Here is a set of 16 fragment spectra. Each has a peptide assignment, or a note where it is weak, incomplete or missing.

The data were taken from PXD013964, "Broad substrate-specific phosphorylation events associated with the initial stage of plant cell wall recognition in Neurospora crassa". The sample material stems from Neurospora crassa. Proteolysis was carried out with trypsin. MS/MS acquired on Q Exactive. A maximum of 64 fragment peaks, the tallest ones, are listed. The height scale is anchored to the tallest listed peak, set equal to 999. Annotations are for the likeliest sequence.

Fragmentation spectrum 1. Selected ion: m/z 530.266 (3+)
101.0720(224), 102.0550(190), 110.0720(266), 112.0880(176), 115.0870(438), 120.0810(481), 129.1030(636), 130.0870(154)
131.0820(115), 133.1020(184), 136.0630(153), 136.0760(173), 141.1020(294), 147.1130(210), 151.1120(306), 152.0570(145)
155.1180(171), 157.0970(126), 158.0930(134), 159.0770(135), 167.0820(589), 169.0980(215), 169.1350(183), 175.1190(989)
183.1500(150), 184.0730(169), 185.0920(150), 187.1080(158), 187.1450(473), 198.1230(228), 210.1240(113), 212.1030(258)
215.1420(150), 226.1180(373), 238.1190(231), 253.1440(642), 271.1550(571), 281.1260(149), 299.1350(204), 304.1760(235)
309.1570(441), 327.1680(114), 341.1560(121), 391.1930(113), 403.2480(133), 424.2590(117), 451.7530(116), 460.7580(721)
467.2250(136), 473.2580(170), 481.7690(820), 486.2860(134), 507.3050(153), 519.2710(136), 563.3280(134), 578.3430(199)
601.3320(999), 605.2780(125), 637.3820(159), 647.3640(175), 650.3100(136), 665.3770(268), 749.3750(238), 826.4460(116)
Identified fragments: {"y1": 175.1190, "y3": 391.1930, "y5": 601.3320, "y7": 826.4460, "b5": 605.2780, "y1-NH3": 158.0930, "b5-H3PO4": 507.3050, "b6-H3PO4": 578.3430, "b7-H3PO4": 665.3770, "Q immonium": 101.0720, "E immonium": 102.0550, "R-NH3 immonium": 112.0880}
Sequences that fit:
1. S[Phospho]RPALASPQPLSER - 0.90
Protein: Uncharacterized protein (NCU06691, Q1K745) | Observed mass: 1587.776 Da

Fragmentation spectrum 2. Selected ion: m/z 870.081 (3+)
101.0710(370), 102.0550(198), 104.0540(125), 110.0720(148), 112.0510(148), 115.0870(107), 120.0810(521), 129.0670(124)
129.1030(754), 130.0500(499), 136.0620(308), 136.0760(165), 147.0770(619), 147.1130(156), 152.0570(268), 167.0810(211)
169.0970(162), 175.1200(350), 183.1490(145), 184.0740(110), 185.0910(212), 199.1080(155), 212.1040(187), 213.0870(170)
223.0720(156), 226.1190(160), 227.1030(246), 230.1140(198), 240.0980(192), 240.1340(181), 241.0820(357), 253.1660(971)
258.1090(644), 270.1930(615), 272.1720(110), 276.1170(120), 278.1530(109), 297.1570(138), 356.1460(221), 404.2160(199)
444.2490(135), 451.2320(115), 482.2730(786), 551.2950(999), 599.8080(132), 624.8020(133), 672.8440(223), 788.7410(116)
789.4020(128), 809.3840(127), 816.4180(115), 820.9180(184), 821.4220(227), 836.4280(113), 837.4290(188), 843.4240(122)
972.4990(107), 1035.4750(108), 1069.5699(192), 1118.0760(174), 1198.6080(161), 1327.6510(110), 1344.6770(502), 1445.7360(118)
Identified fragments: {"y1": 147.0770, "y2": 276.1170, "y3": 404.2160, "y7": 816.4180, "y12": 1344.6770, "y12(2+)": 672.8440, "y13": 1445.7360, "b2": 270.1930, "b4": 482.2730, "y1-H2O": 129.0670, "y1-NH3": 130.0500, "y2-H2O": 258.1090, "y12-NH3": 1327.6510, "b2-NH3": 253.1660, "b3-H2O(2+)": 175.1200, "b5-H3PO4": 551.2950, "b8-H3PO4": 836.4280, "b21-H3PO4(2+)": 1118.0760, "precursor-H3PO4(3+)": 837.4290, "int PS-H2O": 167.0810, "int PS": 185.0910, "int TP": 199.1080, "int TQ-H2O": 212.1040, "int PD": 213.0870, "int TQ": 230.1140, "int VSEK": 444.2490, "Q immonium": 101.0710, "E immonium": 102.0550}
Sequences that fit:
1. IRPDS[Phospho]PSTTQTPSSTRPVSEKEQ - 0.85
Protein: MFS phosphate transporter (NCU07375, Q7S2I7) | Observed mass: 2607.221 Da

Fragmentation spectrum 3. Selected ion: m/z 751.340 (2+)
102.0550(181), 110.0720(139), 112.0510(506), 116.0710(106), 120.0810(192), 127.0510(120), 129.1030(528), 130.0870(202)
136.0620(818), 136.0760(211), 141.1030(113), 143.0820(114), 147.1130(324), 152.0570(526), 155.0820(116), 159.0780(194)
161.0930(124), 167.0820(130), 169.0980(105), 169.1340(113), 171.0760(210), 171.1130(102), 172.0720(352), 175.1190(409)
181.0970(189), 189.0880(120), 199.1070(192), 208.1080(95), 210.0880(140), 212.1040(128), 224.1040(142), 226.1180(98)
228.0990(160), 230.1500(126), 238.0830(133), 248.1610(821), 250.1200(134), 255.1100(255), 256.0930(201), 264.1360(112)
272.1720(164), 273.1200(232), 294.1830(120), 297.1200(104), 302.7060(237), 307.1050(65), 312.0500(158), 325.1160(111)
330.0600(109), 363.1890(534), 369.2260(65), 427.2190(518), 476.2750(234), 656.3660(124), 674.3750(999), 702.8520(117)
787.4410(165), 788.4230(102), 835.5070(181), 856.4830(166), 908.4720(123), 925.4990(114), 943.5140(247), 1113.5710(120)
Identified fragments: {"y1": 147.1130, "y2": 248.1610, "y3": 363.1890, "y4": 476.2750, "y6": 674.3750, "b2": 172.0720, "b3": 273.1200, "y1-H2O": 129.1030, "y1-NH3": 130.0870, "y2-H2O": 230.1500, "y6-H2O": 656.3660, "y8-H3PO4": 856.4830, "y9-H3PO4": 943.5140, "b3-H2O": 255.1100, "b3-NH3": 256.0930, "int PTID": 427.2190}
Sequences that fit:
1. NGTSTSS[Phospho]LPTIDTK - 0.85
2. NGTSTS[Phospho]SLPTIDTK - 0.10
The peaks do not settle the modification site.
Protein: Serine/threonine-protein kinase nrc-2 (nrc-2, O42626) | Observed mass: 1500.665 Da

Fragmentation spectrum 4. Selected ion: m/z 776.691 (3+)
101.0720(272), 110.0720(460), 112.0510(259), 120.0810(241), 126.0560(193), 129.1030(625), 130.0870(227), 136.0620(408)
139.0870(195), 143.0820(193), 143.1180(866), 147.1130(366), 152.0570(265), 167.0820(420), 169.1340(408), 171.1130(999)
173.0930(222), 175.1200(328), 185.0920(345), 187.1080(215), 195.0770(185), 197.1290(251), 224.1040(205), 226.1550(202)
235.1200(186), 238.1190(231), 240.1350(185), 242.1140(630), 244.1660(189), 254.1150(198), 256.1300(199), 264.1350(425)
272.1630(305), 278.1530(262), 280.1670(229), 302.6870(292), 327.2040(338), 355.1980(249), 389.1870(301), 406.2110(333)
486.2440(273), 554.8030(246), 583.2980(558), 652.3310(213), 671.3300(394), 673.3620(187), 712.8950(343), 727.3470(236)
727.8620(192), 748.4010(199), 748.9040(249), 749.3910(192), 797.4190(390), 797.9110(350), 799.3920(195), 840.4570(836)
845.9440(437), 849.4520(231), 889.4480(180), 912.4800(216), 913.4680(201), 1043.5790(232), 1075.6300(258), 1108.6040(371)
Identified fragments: {"y1": 147.1130, "y2": 278.1530, "y3": 406.2110, "y5": 671.3300, "y6": 799.3920, "y7": 912.4800, "y9": 1108.6040, "y9(2+)": 554.8030, "b2": 171.1130, "b3": 272.1630, "y1-H2O": 129.1030, "y1-NH3": 130.0870, "y3-NH3": 389.1870, "y13-H3PO4(2+)": 748.9040, "y14-H3PO4(2+)": 797.4190, "y15-H3PO4(2+)": 845.9440, "b4-H2O": 355.1980, "a2": 143.1180, "a3": 244.1660, "Q immonium": 101.0720, "H immonium": 110.0720}
Sequences that fit:
1. VATTS[Phospho]PPPHAT[Phospho]PVLQHQQMK - 0.70
2. VATT[Phospho]SPPPHAT[Phospho]PVLQHQQMK - 0.25
3. VAT[Phospho]TSPPPHAT[Phospho]PVLQHQQMK - 0.05
The peaks do not settle the modification site.
Protein: Transcription factor (NCU10258, V5IPR6) | Observed mass: 2327.051 Da

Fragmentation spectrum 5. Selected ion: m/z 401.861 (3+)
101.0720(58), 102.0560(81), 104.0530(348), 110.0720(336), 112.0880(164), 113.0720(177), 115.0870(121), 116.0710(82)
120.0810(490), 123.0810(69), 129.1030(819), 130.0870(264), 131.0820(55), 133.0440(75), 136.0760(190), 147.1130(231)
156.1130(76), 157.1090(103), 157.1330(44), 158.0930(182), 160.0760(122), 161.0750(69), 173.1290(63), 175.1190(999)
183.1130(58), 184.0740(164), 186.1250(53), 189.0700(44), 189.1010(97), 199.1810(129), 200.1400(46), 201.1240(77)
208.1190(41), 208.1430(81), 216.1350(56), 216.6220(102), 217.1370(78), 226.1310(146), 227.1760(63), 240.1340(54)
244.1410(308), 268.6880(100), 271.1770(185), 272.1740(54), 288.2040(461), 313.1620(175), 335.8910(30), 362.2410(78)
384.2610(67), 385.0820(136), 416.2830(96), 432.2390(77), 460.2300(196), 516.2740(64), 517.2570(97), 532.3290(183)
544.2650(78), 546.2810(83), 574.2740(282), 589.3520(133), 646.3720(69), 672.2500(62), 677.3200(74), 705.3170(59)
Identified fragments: {"y1": 175.1190, "y2": 288.2040, "y4": 532.3290, "y5": 589.3520, "y6": 646.3720, "b2": 244.1410, "b6": 672.2500, "y1-H2O": 157.1090, "y1-NH3": 158.0930, "y2-NH3": 271.1770, "y3-NH3": 384.2610, "b2-H2O": 226.1310, "b3-H3PO4": 313.1620, "b4-H3PO4": 460.2300, "b5-H3PO4": 517.2570, "b6-H3PO4": 574.2740, "b7-H3PO4": 705.3170, "int GM-CO": 161.0750, "int GM": 189.0700, "int LL-CO": 199.1810, "int LL": 227.1760, "M immonium": 104.0530, "R-NH3 immonium": 112.0880, "F immonium": 120.0810}
Sequences that fit:
1. RSS[Phospho]FGGMLLR - 0.80
2. RS[Phospho]SFGGMLLR - 0.15
The peaks do not settle the modification site.
Protein: Septin (NCU01998, Q7SFN3) | Observed mass: 1202.561 Da

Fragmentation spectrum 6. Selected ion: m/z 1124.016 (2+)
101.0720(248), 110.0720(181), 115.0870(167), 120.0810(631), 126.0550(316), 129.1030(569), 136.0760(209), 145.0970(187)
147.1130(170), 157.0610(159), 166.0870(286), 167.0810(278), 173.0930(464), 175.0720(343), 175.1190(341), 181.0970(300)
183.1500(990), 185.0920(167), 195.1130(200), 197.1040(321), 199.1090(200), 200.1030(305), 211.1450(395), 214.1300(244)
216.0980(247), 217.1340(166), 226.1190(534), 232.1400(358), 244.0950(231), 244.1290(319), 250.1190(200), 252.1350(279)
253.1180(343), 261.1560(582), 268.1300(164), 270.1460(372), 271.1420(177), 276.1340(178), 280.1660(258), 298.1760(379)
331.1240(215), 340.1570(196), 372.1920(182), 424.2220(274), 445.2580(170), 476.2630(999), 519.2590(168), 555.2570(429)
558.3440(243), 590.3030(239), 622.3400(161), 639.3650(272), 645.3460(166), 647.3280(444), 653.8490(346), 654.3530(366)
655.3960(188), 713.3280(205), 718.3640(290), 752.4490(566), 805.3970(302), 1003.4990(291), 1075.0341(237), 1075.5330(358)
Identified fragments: {"y1": 147.1130, "y2": 261.1560, "y3": 424.2220, "y4": 555.2570, "y6": 713.3280, "b2": 214.1300, "y1-H2O": 129.1030, "y2-NH3": 244.1290, "b2-NH3": 197.1040, "b12-H3PO4(2+)": 590.3030, "precursor-H3PO4(2+)": 1075.0341, "int GAS": 216.0980, "int PGA": 226.1190, "Q immonium": 101.0720, "F immonium": 120.0810, "Y immonium": 136.0760, "precursor-H3PO4(2+) iso1": 1075.5330}
Sequences that fit:
1. GRPLS[Phospho]EQFGPGASVASAMYNK - 0.65
2. GRPLSEQFGPGAS[Phospho]VASAMYNK - 0.25
The peaks do not settle the modification site.
Protein: M protein, serotype 2.1 (NCU08962, Q7S7F2) | Observed mass: 2246.017 Da

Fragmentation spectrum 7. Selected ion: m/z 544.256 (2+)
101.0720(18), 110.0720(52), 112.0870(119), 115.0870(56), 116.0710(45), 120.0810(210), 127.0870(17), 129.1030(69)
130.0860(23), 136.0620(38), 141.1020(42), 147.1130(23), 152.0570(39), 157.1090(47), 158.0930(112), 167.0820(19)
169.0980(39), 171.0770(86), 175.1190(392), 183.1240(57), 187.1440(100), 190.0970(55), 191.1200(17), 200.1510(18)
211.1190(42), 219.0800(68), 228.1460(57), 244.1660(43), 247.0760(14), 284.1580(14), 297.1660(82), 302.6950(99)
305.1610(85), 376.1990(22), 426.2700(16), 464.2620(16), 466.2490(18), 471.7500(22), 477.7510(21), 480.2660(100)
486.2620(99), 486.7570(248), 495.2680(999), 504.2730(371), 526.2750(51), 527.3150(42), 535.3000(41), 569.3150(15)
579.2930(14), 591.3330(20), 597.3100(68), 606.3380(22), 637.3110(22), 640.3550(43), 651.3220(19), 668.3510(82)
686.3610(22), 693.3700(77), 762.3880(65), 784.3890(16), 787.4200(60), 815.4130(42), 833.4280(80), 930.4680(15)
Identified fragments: {"y1": 175.1190, "y4": 464.2620, "y5": 535.3000, "y6": 606.3380, "y7": 693.3700, "b2": 228.1460, "y1-H2O": 157.1090, "y1-NH3": 158.0930, "y2-NH3": 305.1610, "y3-NH3": 376.1990, "y8-H3PO4": 762.3880, "y9-H3PO4": 833.4280, "b2-NH3": 211.1190, "b3-H3PO4": 297.1660, "b6-H3PO4": 526.2750, "b7-H3PO4": 597.3100, "b8-H3PO4": 668.3510, "b9-H3PO4": 815.4130, "a2": 200.1510, "precursor-H3PO4(2+)": 495.2680, "R-NH3 immonium": 112.0870, "F immonium": 120.0810}
Sequences that fit:
1. RAS[Phospho]SAAAAFR - 0.99
Protein: Uncharacterized protein (NCU02809, Q7SEK5) | Observed mass: 1086.497 Da

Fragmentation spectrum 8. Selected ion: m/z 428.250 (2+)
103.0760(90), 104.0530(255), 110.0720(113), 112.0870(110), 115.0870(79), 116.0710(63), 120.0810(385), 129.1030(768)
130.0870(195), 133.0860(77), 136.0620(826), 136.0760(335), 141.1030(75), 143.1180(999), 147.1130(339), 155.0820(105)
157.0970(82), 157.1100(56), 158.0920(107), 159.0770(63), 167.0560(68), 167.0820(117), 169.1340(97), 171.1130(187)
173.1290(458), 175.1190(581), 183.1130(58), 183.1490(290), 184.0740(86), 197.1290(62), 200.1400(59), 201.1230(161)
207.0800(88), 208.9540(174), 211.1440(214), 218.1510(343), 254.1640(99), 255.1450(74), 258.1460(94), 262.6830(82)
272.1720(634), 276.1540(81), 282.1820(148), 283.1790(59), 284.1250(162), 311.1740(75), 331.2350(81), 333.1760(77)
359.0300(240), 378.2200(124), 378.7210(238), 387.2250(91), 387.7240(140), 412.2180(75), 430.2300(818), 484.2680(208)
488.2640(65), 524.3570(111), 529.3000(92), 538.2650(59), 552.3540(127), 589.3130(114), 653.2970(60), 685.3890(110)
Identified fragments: {"y1": 147.1130, "y2": 276.1540, "y3": 333.1760, "y4": 430.2300, "y5": 529.3000, "y7": 685.3890, "b2": 171.1130, "y1-H2O": 129.1030, "y1-NH3": 130.0870, "y2-H2O": 258.1460, "y4-H2O": 412.2180, "a2": 143.1180, "a3": 200.1400, "int PGE": 284.1250}
Sequences that fit:
1. AVGVVPGEK - 0.99
Protein: Ribosomal eL28/Mak16 domain-containing protein (NCU06210, Q7SBB3) | Observed mass: 854.485 Da

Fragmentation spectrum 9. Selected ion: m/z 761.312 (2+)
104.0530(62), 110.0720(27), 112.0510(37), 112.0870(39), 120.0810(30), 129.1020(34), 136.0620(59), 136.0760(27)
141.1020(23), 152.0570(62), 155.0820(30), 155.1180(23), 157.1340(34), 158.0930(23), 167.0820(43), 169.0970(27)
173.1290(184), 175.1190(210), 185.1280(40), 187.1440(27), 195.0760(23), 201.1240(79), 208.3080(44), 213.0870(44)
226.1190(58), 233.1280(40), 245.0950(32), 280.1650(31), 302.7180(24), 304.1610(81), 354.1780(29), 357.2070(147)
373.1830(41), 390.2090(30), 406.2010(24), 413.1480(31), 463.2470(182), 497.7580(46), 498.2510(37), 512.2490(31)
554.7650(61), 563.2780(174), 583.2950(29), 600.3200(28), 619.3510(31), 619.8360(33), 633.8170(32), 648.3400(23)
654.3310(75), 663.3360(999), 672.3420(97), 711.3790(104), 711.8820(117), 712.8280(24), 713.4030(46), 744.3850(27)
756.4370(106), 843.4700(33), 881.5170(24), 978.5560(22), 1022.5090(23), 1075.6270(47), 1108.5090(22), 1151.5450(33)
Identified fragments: {"y1": 175.1190, "y2": 304.1610, "y6(2+)": 406.2010, "b2": 201.1240, "y1-NH3": 158.0930, "y3-H3PO4": 373.1830, "y5-H3PO4": 600.3200, "y6-H3PO4": 713.4030, "y6-H3PO4(2+)": 357.2070, "y8-H3PO4(2+)": 463.2470, "a2": 173.1290, "M immonium": 104.0530, "R-NH3 immonium": 112.0870}
Sequences that fit:
1. SLMS[Phospho]PDIARS[Phospho]ER - 0.95
Protein: Mitochondrial ribosomal protein subunit S4 (NCU10311, A7UXE7) | Observed mass: 1520.609 Da

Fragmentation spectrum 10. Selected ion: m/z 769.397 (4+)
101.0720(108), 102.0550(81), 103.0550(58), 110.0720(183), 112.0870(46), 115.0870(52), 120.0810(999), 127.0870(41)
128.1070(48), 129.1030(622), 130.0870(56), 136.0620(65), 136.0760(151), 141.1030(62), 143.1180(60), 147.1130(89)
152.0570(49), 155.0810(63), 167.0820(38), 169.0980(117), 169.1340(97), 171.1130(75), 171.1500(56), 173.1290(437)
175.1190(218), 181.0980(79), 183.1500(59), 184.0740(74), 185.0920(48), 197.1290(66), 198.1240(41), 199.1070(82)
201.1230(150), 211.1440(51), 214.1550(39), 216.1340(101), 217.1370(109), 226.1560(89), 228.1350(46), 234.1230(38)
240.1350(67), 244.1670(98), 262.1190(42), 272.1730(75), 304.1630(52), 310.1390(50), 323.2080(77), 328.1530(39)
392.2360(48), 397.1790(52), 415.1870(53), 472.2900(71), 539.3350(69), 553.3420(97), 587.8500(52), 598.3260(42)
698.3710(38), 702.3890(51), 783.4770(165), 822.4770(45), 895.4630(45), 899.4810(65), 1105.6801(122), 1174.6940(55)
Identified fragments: {"y1": 175.1190, "y4": 472.2900, "y7": 783.4770, "y7(2+)": 392.2360, "y10": 1105.6801, "y10(2+)": 553.3420, "y17(2+)": 899.4810, "b2": 216.1340, "y4-NH3(2+)": 228.1350, "y11-H3PO4": 1174.6940, "y11-H3PO4(2+)": 587.8500, "b2-H2O": 198.1240, "b2-NH3": 199.1070, "Q immonium": 101.0720, "E immonium": 102.0550, "R-NH3 immonium": 112.0870}
Sequences that fit:
1. SKNQSGISSSATEGPVGSKS[Phospho]PPKPLTPSIR - 0.60
Observed mass: 3073.559 Da

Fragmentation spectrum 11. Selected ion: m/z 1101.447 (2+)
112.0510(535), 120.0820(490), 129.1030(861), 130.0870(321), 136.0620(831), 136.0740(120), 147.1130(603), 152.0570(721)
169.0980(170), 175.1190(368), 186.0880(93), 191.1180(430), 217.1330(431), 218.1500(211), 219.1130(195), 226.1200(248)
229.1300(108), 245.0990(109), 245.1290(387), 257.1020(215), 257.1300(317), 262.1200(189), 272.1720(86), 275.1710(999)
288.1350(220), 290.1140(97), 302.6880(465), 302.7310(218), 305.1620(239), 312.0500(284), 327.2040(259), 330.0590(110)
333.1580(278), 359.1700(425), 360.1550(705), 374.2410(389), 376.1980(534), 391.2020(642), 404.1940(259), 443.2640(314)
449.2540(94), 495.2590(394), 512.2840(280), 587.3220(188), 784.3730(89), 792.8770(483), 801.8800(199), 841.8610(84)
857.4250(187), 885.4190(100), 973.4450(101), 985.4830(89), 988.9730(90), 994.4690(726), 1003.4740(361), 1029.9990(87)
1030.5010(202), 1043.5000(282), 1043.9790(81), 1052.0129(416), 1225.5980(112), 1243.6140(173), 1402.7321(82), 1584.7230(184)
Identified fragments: {"y1": 147.1130, "y2": 218.1500, "y3": 275.1710, "y4": 374.2410, "b2": 219.1130, "b4": 333.1580, "b5": 404.1940, "y1-H2O": 129.1030, "y1-NH3": 130.0870, "y5-H3PO4": 443.2640, "a2": 191.1180, "a4": 305.1620, "a5": 376.1980, "int GGA": 186.0880, "int GAP": 226.1200, "int FGG": 262.1200, "int SDR": 359.1700, "int PFD": 360.1550, "F immonium": 120.0820}
Sequences that fit:
1. AFGGAPFDGSDRS[Phospho]QTSS[Phospho]VGAK - 0.20
2. AFGGAPFDGS[Phospho]DRSQTSS[Phospho]VGAK - 0.20
3. AFGGAPFDGSDRSQTS[Phospho]S[Phospho]VGAK - 0.15
4. AFGGAPFDGSDRSQT[Phospho]SS[Phospho]VGAK - 0.10
The peaks do not settle the modification site.
Observed mass: 2200.879 Da

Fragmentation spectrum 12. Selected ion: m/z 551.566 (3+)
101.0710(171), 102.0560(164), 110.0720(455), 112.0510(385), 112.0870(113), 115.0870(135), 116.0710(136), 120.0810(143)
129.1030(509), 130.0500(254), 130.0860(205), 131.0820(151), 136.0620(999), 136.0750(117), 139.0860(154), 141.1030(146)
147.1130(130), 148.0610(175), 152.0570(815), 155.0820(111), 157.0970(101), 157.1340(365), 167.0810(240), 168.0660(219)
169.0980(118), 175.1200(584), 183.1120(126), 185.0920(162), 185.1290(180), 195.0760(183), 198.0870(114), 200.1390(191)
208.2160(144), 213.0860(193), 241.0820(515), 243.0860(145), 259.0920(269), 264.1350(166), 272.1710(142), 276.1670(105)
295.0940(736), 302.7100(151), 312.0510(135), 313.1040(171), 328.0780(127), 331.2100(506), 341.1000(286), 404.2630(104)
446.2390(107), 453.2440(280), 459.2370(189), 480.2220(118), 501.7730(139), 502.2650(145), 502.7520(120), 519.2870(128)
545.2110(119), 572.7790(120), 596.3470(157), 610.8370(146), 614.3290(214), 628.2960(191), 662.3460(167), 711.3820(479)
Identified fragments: {"y1": 175.1200, "y3": 331.2100, "y4": 446.2390, "y6": 614.3290, "y7": 711.3820, "b2": 185.1290, "y9-H3PO4(2+)": 459.2370, "y10-H3PO4(2+)": 502.7520, "b5-H3PO4": 453.2440, "a2": 157.1340, "Q immonium": 101.0710, "H immonium": 110.0720, "R-NH3 immonium": 112.0870}
Sequences that fit:
1. LAQS[Phospho]ASHS[Phospho]PPADVGR - 0.95
Protein: Nitrogen catabolic enzyme regulatory protein (nit-2, P19212) | Observed mass: 1651.676 Da

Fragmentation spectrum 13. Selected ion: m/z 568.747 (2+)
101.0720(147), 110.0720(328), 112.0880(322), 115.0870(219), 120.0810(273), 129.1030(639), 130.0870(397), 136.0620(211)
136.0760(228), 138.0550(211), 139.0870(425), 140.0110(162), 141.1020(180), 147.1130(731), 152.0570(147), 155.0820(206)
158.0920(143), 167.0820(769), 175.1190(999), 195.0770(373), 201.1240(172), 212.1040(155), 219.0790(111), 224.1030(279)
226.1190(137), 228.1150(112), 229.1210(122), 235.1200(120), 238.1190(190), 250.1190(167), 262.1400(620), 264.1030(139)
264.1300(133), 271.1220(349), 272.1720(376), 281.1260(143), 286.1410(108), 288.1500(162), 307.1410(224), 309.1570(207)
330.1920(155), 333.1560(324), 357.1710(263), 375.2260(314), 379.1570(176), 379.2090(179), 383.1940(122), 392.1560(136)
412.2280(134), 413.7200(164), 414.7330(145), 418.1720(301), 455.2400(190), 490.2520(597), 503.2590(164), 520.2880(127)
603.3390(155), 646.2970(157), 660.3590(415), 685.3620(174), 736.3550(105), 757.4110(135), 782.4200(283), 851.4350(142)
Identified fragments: {"y1": 147.1130, "y2": 262.1400, "y3": 375.2260, "y4": 490.2520, "y5": 603.3390, "y6": 660.3590, "y7": 757.4110, "y7(2+)": 379.2090, "y1-H2O": 129.1030, "y1-NH3": 130.0870, "y8-H3PO4(2+)": 413.7200, "b2-H2O": 195.0770, "int GID": 286.1410, "int PGID": 383.1940, "Q immonium": 101.0720}
Sequences that fit:
1. [Gln->pyro-Glu]-QTS[Phospho]PGIDLDK - 0.80
2. [Gln->pyro-Glu]-QT[Phospho]SPGIDLDK - 0.15
The peaks do not settle the modification site.
Protein: Ribosome biogenesis protein Alb1 (NCU01458, A3RNI0) | Observed mass: 1135.479 Da

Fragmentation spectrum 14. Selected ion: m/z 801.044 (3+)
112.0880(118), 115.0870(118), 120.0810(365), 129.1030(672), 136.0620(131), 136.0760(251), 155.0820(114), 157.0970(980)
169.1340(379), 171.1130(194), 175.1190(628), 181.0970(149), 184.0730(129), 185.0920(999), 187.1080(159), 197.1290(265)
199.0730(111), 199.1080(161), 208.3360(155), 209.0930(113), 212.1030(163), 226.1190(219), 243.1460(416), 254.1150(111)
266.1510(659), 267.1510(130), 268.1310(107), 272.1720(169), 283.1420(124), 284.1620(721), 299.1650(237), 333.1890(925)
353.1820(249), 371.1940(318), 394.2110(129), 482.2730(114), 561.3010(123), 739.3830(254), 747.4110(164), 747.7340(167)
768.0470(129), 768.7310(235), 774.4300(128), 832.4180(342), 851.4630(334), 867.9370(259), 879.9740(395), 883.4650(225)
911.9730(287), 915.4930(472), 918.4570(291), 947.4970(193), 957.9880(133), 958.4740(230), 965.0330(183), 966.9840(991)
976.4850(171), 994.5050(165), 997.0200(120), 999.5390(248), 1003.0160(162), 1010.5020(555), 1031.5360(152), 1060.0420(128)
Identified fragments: {"y1": 175.1190, "y3": 333.1890, "y5": 561.3010, "b2": 185.0920, "b3": 284.1620, "b4": 371.1940, "y13-H3PO4(2+)": 739.3830, "y15-H3PO4(2+)": 832.4180, "y16-H3PO4(2+)": 867.9370, "y17-H3PO4(2+)": 918.4570, "y18-H3PO4(2+)": 966.9840, "y19-H3PO4(2+)": 1010.5020, "y20-H3PO4(2+)": 1060.0420, "b3-H2O": 266.1510, "b4-H2O": 353.1820, "a2": 157.0970, "int PV-CO": 169.1340, "int PT-CO": 171.1130, "int PT-H2O": 181.0970, "int VS": 187.1080, "int PV": 197.1290, "int PT": 199.1080, "R-NH3 immonium": 112.0880, "F immonium": 120.0810}
Sequences that fit:
1. SPVSPTAGEFTFAPRQS[Phospho]LDSAR - 0.75
2. SPVSPTAGEFT[Phospho]FAPRQSLDSAR - 0.15
The peaks do not settle the modification site.
Protein: Uncharacterized protein (NCU00521, Q7SCL6) | Observed mass: 2400.110 Da

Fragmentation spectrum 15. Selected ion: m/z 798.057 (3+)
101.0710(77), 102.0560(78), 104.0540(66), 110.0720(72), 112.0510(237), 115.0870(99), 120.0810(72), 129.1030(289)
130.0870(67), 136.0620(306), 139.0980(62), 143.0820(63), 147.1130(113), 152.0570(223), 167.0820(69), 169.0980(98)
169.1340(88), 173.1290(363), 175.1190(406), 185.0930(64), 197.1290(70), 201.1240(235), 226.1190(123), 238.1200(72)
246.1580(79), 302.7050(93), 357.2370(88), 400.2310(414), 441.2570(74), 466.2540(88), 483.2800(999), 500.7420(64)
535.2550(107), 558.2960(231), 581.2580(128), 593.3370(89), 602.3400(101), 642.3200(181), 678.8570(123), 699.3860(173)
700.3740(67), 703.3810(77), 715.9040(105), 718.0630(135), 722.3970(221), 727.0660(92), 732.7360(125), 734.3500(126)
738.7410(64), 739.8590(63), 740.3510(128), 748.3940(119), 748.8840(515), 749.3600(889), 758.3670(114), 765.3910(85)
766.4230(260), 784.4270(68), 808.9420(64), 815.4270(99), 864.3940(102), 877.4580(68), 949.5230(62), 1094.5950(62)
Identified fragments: {"y1": 175.1190, "y3": 400.2310, "y7": 864.3940, "b4": 581.2580, "b8(2+)": 500.7420, "y7-H3PO4": 766.4230, "y10-H3PO4": 1094.5950, "y15-H3PO4(2+)": 808.9420, "b4-H3PO4": 483.2800, "b9-H2O(2+)": 535.2550, "b11-H3PO4(2+)": 602.3400, "b11-H2O(2+)": 642.3200, "b13-H3PO4(2+)": 715.9040, "precursor-H3PO4(3+)": 765.3910, "Q immonium": 101.0710}
Sequences that fit:
1. SRRT[Phospho]PPPQSLTVQPVTS[Phospho]PQR - 0.50
2. S[Phospho]RRTPPPQSLTVQPVTS[Phospho]PQR - 0.35
The peaks do not settle the modification site.
Observed mass: 2391.149 Da

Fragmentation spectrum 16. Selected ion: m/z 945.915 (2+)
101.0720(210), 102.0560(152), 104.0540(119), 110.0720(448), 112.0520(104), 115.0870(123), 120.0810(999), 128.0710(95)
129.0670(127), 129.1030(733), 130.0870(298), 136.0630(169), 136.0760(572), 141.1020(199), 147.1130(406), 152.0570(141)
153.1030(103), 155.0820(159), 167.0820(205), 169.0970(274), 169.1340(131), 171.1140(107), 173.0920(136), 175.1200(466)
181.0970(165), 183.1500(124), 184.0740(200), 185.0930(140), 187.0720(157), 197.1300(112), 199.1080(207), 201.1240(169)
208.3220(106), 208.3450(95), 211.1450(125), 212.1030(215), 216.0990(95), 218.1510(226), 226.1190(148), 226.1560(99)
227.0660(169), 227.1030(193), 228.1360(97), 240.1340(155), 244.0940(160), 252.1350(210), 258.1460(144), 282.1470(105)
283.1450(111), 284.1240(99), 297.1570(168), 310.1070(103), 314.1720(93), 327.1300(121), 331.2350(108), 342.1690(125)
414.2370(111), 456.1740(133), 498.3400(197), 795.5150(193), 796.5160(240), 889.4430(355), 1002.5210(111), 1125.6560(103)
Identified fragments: {"y1": 147.1130, "y2": 218.1510, "y3": 331.2350, "y1-H2O": 129.1030, "y1-NH3": 130.0870, "y2-NH3": 201.1240, "b2-H2O": 227.0660, "b4-H3PO4": 456.1740, "a1": 102.0560, "int PAQ": 297.1570, "Q immonium": 101.0720, "F immonium": 120.0810}
Sequences that fit:
1. [Acetyl]-SDQT[Phospho]PAQEEFASFLAK - 0.45
2. [Acetyl]-SDQTPAQEEFAS[Phospho]FLAK - 0.30
3. [Acetyl]-S[Phospho]DQTPAQEEFASFLAK - 0.15
The peaks do not settle the modification site.
Protein: Phosducin (NCU00441, Q7RXR8) | Observed mass: 1889.815 Da